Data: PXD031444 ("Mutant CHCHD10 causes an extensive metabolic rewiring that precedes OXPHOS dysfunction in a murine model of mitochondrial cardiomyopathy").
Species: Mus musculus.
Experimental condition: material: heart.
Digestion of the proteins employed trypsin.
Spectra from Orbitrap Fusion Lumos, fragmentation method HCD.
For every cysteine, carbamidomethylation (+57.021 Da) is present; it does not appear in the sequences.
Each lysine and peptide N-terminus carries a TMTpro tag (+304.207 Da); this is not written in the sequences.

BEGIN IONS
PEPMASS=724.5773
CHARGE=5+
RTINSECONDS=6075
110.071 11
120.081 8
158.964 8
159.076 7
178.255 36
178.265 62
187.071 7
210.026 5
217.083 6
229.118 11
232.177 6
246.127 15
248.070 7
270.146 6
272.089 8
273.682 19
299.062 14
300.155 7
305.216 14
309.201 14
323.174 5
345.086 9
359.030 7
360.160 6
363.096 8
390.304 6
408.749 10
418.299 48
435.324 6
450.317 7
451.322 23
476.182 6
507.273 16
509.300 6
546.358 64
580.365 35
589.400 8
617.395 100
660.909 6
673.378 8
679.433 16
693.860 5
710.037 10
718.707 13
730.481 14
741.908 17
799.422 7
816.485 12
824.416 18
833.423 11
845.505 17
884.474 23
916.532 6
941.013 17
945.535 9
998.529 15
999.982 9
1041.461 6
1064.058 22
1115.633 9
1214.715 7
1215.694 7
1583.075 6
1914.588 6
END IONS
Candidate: IQAIDATDSCIMDIGLDHMVGLEHVEK
Conf.: 99%
Formula: C143[13C]14H258N36[15N]4O50S3
Calculated monoisotopic mass: 3617.8389 Da
Intensity explained: 63%
Bonds covered: 19 of 26
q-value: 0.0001
From protein: ATP synthase subunit s, mitochondrial (Dmac2l, Q9CRA7)
Location: 87-113
Precursor neutral mass: 3617.850 Da
Order not fixed by the main ion series: A6-I11, G15-L16, G21-L22
Peak annotations: 617.395 b(3) | 546.358 b(2) | 418.299 b(1) | 580.365 y(2) | 884.474 y(13)^2 | 451.322 y(1) | 1064.058 y(16)^2 | 845.505 b(5) | 741.908 y(10)^2 | 941.013 y(14)^2 | 679.433 y(3) | 998.529 y(15)^2 | 305.216 intact tag | 730.481 b(4) | 816.485 y(4) | 229.118 internal ID | 110.071 imm. H | 408.749 y(4)^2 | 945.535 y(5) | 345.086 internal DSC-18 | 1115.633 y(7) | 589.400 a(3) | 673.378 y(9)^2 | 363.096 internal DSC | 248.070 internal SC | 1214.715 y(8) | 187.071 internal DA | 300.155 internal AID | 159.076 internal DA-28 | 799.422 y(11)^2 | 217.083 internal TD | 476.182 internal DSCI | 390.304 a(1) | 360.160 internal IMD